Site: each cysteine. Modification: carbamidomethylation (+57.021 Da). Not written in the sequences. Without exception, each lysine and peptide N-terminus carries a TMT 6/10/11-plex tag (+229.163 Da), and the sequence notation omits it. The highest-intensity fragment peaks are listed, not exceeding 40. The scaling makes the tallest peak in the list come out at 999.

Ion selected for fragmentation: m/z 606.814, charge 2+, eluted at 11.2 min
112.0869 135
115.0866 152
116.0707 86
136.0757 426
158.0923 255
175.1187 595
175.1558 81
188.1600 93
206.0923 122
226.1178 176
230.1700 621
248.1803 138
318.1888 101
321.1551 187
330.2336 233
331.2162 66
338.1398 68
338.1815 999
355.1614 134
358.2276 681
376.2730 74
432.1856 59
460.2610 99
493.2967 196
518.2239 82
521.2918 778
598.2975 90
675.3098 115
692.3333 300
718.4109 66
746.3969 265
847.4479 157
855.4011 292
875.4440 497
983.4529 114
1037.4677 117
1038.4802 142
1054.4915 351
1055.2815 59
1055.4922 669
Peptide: QYPQEYR (0.98)
Calculated mass: 1211.6138 Da
Matched intensity: 74%
Bond coverage: 5 of 6
Protein match: Tyrosyl-DNA phosphodiesterase 1 (TDP1, A0A8V0YVD4)
Location: 209-215
Species: Gallus gallus
Stretches of unproven order: P3-Q4
Peak assignments: y2 (338.1815), b2 (521.2918), b1 (358.2276), whole tag (230.1700), y1 (175.1187), b5 (875.4440), imm. Y (136.0757), y5 (692.3333), y6 (855.4011), b4 (746.3969), y1-NH3 (158.0923), a1 (330.2336), a2 (493.2967), y2-NH3 (321.1551), PQ internal (226.1178), a5 (847.4479), imm. R-NH3 (112.0869), PQE internal (355.1614), y5-NH3 (675.3098), parent-NH3++ (598.2975), YPQE internal (518.2239), a4 (718.4109)

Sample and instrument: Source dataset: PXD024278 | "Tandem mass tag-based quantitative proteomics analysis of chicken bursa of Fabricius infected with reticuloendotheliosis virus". The biological source of the sample is Gallus gallus. Recorded for this sample: strain: specific-pathogen-free chicken; material: bursa of Fabricius; fraction: 8. Protease: trypsin. Fragmentation: HCD; instrument: Q Exactive Plus.